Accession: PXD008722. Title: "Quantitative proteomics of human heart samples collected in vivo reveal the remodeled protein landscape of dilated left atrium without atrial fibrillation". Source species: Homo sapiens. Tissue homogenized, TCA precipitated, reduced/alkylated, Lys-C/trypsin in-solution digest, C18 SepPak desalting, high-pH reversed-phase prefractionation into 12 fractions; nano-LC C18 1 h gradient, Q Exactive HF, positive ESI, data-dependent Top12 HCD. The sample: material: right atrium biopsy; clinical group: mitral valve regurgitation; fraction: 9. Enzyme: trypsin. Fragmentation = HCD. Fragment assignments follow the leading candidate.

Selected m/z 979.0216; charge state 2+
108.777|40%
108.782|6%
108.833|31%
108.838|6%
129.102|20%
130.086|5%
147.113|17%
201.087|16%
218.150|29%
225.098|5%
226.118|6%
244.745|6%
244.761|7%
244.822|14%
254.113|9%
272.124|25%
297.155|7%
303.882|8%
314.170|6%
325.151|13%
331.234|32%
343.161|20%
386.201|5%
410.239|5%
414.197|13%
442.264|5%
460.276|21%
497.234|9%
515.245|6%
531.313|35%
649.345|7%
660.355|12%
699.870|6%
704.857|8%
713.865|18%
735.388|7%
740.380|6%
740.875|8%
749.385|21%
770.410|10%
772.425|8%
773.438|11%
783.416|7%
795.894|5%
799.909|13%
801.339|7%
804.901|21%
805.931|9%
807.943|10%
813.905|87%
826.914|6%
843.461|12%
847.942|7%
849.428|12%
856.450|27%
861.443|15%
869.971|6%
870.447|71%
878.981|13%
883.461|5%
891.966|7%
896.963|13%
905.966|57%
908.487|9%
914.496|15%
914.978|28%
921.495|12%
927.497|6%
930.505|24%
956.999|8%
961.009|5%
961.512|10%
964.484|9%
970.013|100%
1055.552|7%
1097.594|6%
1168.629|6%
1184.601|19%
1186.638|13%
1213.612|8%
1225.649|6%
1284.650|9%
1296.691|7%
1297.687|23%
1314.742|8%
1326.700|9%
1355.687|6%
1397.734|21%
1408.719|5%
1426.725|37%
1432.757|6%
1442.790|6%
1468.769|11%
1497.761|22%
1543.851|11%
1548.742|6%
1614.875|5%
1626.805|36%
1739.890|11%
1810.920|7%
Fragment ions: 147.113 y1 +K, 218.150 y2 +A, 331.234 y3 +L, 460.276 y4 +E, 531.313 y5 +A, 660.355 y6 +E, 773.438 y7 +L, 1186.638 y10 +RQE, 1314.742 y11 +K, 1442.790 y12 +Q, 1543.851 y13 +T, 772.425 y13 2+, 1614.875 y14 +A, 807.943 y14 2+, 843.461 y15 2+ +A, 878.981 y16 2+ +A, 914.496 y17 2+ +A, 201.087 b2 +EA, 272.124 b3 +A, 343.161 b4 +A, 414.197 b5 +A, 515.245 b6 +T, 927.497 b9 +QKR, 1055.552 b10 +Q, 1184.601 b11 +E, 1297.687 b12 +L, 649.345 b12 2+, 1426.725 b13 +E, 713.865 b13 2+, 1497.761 b14 +A, 749.385 b14 2+, 1626.805 b15 +E, 813.905 b15 2+, 1739.890 b16 +L, 870.447 b16 2+, 1810.920 b17 +A, 905.966 b17 2+, 129.102 y1-H2O, 130.086 y1-NH3, 442.264 y4-H2O, 1168.629 y10-H2O, 869.971 y16-H2O 2+, 254.113 b3-H2O, 325.151 b4-H2O, 497.234 b6-H2O, 1408.719 b13-H2O, 704.857 b13-H2O 2+, 740.380 b14-H2O 2+, 740.875 b14-NH3 2+, 804.901 b15-H2O 2+, 861.443 b16-H2O 2+, 896.963 b17-H2O 2+, 386.201 a5, 970.013 prec-H2O 2+, 314.170 internal LEA
Suggested sequence: EAAAATQKRQELEAELAK (prob. 0.99)
Mods: none
Chemical formula: C82H141N25O30
Theoretical neutral mass: 1956.0276 Da
Bonds covered: 17 of 17
From protein: Plectin (PLEC, Q15149)
Species: Homo sapiens
Neutral mass: 1956.029 Da